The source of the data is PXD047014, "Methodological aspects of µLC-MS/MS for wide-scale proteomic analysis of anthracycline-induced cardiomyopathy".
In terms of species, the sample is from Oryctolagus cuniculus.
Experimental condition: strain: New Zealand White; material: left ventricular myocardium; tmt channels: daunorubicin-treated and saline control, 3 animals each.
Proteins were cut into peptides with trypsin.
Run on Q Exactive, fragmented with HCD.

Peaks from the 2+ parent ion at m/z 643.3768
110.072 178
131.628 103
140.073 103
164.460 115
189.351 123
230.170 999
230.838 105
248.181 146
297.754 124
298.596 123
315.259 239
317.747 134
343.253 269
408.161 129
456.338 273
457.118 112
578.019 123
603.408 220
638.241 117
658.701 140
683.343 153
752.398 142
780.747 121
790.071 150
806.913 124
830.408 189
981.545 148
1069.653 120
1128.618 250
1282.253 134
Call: (tmt)-LLFC(mmts)TGK(tmt)
P(correct): 70%
Alternative assignments: (tmt)-LIFC(mmts)TGK(tmt), 25%
Mass alone cannot separate the I and L versions.
Neutral mass: 1284.739 Da
Fragment annotation (best match): {"y4": 683.34, "y5": 830.41, "b1": 343.25, "b2": 456.34, "b3": 603.41, "b4": 752.40, "a1": 315.26, "tag ion": 230.17}